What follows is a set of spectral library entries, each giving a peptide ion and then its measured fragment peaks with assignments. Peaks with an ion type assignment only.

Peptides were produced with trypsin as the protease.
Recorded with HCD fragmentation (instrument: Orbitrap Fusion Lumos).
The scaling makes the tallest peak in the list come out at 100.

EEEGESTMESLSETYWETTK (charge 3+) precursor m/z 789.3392
129.103 24 y1-H2O+
130.087 10 y1-NH3+
136.076 67 immonium Y
147.113 20 y1+
159.092 39 immonium W
169.061 6 internal-EG-H2O
171.077 10 internal-ST-H2O
173.129 33 internal-SL-CO
183.113 7 internal-SL-H2O
187.072 34 internal-EG
189.087 15 internal-ST
199.072 21 internal-ES-H2O
201.124 20 internal-SL
217.082 21 internal-ES
231.098 27 a2+
233.096 9 internal-TM
241.082 42 b2-H2O+
248.161 17 y2+
259.093 27 b2+
261.091 16 internal-ME
298.104 22 internal-EEG-H2O
300.120 13 internal-EST-H2O
316.112 16 internal-EEG
318.130 11 internal-EST
349.209 43 y3+
350.151 9 internal-YW
370.125 15 b3-H2O+
388.136 6 b3+
427.147 19 b4-H2O+
449.171 10 internal-ESTM
460.241 18 y4-H2O+
478.252 36 y4+
556.189 21 b5-H2O+
574.200 16 b5+
580.238 8 internal-ETYW
643.220 8 b6-H2O+
646.317 6 y5-H2O+
664.332 69 y5+
744.268 16 b7-H2O+
762.280 10 b7+
827.394 48 y6+
875.313 9 b8-H2O+
893.318 11 b8+
910.429 6 y7-H2O+
928.442 62 y7+
1039.474 11 y8-H2O+
1057.484 31 y8+
1091.379 13 b10-H2O+
1126.509 20 y9-H2O+
1144.517 100 y9+
1239.593 7 y10-H2O+
1257.602 14 y10+
1326.619 9 y11-H2O+
1344.631 15 y11+
1473.679 8 y12+
How sure: 0.99

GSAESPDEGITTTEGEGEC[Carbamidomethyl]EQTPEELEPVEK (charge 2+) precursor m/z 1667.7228
129.103 4 y1-H2O+
198.088 4 b3-H2O+
258.145 14 y2-H2O+
276.156 19 y2+
288.120 5 internal-SAE
300.120 4 internal-SPD
326.172 15 internal-EPV
327.131 3 b4-H2O+
342.130 13 internal-PDE
356.146 9 internal-PEE
375.224 4 y3+
399.152 18 internal-PDEG
414.164 4 b5-H2O+
429.163 5 internal-ESPD
432.172 4 b5+
454.267 5 y4-H2O+
469.230 6 internal-PEEL
472.277 100 y4+
512.237 13 internal-PDEGI
583.310 14 y5-H2O+
598.274 12 internal-PEELE
601.320 15 y5+
613.284 5 internal-PDEGIT
626.239 3 b7-H2O+
714.402 11 y6+
755.285 4 b8-H2O+
773.302 5 b8+
812.304 5 b9-H2O+
830.314 5 b9+
843.447 8 y7+
925.388 6 b10-H2O+
926.394 7 b10-H2O+ 13C
943.398 7 b10+
944.407 8 b10+ 13C
1044.455 4 b11+
1051.539 5 y9-H2O+
1052.540 5 y9-H2O+ 13C
1069.543 57 y9+
1070.546 60 y9+ 13C
1170.592 15 y10+
1171.594 18 y10+ 13C
1281.631 4 y11-NH3+
1298.657 4 y11+
1427.704 3 y12+
1587.719 4 y13+
1588.733 6 y13+ 13C
1773.778 4 y15+
1959.846 3 y17+
How sure: 0.99

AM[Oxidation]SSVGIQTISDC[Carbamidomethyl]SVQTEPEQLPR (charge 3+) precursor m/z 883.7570
133.043 5 immonium C(cam)
143.118 4 internal-GI-CO
171.113 4 internal-GI
175.119 12 y1+
201.124 5 internal-IS
203.066 4 internal-SD
212.103 9 internal-QT-H2O
215.139 5 internal-TI
219.080 11 b2+
227.103 6 internal-EP
228.135 5 internal-VQ
230.114 7 internal-QT
242.150 5 internal-IQ
255.146 4 y2-NH3+
272.172 26 y2+
299.172 4 internal-GIQ
306.113 6 b3+
355.162 12 internal-PEQ
363.098 4 internal-SDC[Carbamidomethyl]
370.210 12 y6++
375.134 6 b4-H2O+
385.257 9 y3+
400.221 4 internal-GIQT
468.247 4 internal-PEQL
474.203 5 b5-H2O+
492.212 4 b5+
513.315 13 y4+
540.281 7 y9-H2O++
634.329 4 a7+
642.358 5 y5+
644.312 5 b7-H2O+
662.324 5 b7+
739.411 100 y6+
772.370 3 b8-H2O+
790.380 4 b8+
850.449 4 y7-H2O+
868.455 24 y7+
873.416 6 b9-H2O+
891.426 4 b9+
969.502 50 y8+
986.506 4 b10-H2O+
1079.553 11 y9-H2O+
1080.541 15 y9-NH3+
1097.562 43 y9+
1196.634 9 y10+
1266.636 3 y11-NH3+
1283.664 7 y11+
1443.692 4 y12+
1627.742 3 y14-H2O+
1628.747 3 y14-H2O+ 13C
1645.754 9 y14+
How sure: 0.99

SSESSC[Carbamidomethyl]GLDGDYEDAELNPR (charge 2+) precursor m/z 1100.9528
133.043 8 immonium C(cam)
136.076 12 immonium Y
157.061 9 b2-H2O+
175.072 12 b2+
175.119 25 y1+
255.145 14 y2-NH3+
272.172 60 y2+
286.104 26 b3-H2O+
304.114 16 b3+
305.092 8 internal-SC[Carbamidomethyl]G
331.144 7 internal-C[Carbamidomethyl]GL
369.188 10 y3-NH3+
373.136 10 b4-H2O+
386.216 28 y3+
391.146 9 b4+
446.170 14 internal-C[Carbamidomethyl]GLD
460.168 7 b5-H2O+
499.300 31 y4+
628.344 16 y5+
699.380 66 y6+
814.407 31 y7+
943.449 28 y8+
1106.514 75 y9+
1221.535 18 y10+
1278.560 99 y11+
1393.588 100 y12+
1506.663 21 y13+
1563.693 65 y14+
1706.711 7 y15-NH3+
1723.724 19 y15+
1810.748 10 y16+
How sure: 0.99